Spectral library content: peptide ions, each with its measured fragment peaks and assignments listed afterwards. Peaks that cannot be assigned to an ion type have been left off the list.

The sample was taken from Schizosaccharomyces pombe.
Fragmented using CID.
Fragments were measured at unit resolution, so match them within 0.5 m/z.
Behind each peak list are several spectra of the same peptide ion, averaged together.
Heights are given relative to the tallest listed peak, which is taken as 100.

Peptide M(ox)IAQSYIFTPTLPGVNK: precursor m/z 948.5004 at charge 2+
496.30/6 [y5-H2O]
514.40/65 [y5]
515.30/9 [y5 13C]
627.40/8 [y6]
692.40/6 [b6-H2O]
710.40/10 [b6]
795.50/6 [a7]
805.40/6 [b7-H2O]
806.50/7 [b7-NH3]
818.80/8 [y15^2]
823.50/15 [b7]
824.50/8 [b7 13C]
825.50/100 [y8]
826.50/23 [y8 13C]
926.50/57 [y9]
927.60/15 [y9 13C]
970.60/11 [b8]
971.50/5 [b8 13C]
1053.50/18 [b9-H2O]
1054.60/9 [b9-H2O 13C]
1071.50/36 [b9]
1072.50/12 [b9 13C]
1073.60/59 [y10]
1074.60/21 [y10 13C]
1186.70/37 [y11]
1187.70/17 [y11 13C]
1269.60/8 [b11]
1349.80/13 [y12]
1350.80/6 [y12 13C]
1364.60/33 [b12-H2O]
1365.60/13 [b12-H2O 13C]
1382.60/52 [b12]
1383.60/19 [b12 13C]
1436.70/15 [y13]
1437.70/7 [y13 13C]
1564.80/7 [y14]
1565.90/6 [y14 13C]
1635.80/11 [y15 or b15]
Confidence: confident, 99%